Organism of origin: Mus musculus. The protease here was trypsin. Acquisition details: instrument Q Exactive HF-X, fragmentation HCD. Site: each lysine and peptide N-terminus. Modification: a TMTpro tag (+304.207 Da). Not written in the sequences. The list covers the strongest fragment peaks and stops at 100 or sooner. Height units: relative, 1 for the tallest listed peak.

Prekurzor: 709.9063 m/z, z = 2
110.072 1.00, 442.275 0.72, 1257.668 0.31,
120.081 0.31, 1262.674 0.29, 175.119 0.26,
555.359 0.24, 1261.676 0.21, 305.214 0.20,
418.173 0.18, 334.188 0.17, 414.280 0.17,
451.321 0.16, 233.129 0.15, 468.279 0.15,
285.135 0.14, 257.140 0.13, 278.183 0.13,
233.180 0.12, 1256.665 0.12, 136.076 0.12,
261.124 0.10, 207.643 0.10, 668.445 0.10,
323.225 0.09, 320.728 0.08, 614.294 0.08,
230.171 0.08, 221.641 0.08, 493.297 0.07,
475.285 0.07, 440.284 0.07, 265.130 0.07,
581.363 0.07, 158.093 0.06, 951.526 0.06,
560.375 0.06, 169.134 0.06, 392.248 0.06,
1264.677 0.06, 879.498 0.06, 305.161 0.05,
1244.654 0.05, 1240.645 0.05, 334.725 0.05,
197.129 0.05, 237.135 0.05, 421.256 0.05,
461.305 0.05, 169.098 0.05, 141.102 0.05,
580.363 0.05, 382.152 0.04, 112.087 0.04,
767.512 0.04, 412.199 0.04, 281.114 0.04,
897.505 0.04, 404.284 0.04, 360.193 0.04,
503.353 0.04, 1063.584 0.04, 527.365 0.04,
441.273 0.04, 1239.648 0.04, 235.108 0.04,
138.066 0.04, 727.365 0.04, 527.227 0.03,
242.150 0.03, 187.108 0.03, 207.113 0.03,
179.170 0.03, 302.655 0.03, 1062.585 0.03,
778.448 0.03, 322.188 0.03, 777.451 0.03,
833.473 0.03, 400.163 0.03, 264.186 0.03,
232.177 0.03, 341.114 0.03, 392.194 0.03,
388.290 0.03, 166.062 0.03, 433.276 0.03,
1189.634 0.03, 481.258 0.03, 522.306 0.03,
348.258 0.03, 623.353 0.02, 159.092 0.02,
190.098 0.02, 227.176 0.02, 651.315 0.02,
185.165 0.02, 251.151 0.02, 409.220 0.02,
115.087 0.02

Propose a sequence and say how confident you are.
YLQSTISFR [confident, 99%]

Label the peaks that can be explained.
175.119: y1, 322.188: y2, 409.220: y3, 522.306: y4, 623.353: y5, 951.526: y8, 468.279: b1, 581.363: b2, 897.505: b5, 158.093: y1-NH3, 305.161: y2-NH3, 392.194: y3-NH3, 778.448: b4-H2O, 879.498: b5-H2O, 440.284: a1, 112.087: imm(R-NH3), 120.081: imm(F), 136.076: imm(Y), 305.214: tag ion

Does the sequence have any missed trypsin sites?
Zero missed sites.

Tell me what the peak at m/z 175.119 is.
It is y1 at m/z 175.119: the last residue (R), charge 1+.